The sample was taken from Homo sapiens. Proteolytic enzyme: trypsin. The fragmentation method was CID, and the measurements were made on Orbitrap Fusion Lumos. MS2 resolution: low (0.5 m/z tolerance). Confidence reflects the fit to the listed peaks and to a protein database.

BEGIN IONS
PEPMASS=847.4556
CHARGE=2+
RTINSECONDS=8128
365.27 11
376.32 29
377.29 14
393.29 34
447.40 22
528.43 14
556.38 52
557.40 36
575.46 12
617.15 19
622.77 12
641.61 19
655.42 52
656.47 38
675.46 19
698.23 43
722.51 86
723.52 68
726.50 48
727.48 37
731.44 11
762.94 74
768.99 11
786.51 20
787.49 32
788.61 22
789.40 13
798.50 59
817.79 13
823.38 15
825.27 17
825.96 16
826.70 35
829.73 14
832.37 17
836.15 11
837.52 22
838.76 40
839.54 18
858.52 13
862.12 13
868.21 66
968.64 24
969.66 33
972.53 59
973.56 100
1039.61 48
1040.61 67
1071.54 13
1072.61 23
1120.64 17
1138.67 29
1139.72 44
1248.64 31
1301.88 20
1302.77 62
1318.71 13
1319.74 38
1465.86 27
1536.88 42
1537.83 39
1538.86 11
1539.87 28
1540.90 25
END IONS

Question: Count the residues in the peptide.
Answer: A total of 10 residues.

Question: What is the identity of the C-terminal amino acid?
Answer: Lysine, i.e. K.

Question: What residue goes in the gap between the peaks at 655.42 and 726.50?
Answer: They sit 71.08 apart, and that matches alanine (A) (residue mass 71.04).

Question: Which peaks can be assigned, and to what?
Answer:
365.27,a1
376.32,y1
393.29,b1
447.40,y2
528.43,a2
556.38,b2
575.46,y3
655.42,b3
722.51,y4
726.50,b4
837.52,y5
838.76,prec-H2O++
968.64,y6
972.53,b6
1039.61,y7
1120.64,y8-H2O
1138.67,y8
1301.88,y9
1318.71,b9

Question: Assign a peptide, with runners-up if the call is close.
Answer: (tmt)-YYVAMDFQAK(tmt)
Probability correct: 99%

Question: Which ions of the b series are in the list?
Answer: b1, b2, b3, b4, b6 and b9.

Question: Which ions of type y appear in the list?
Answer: y1, y2, y3, y4, y5, y6, y7, y8 and y9.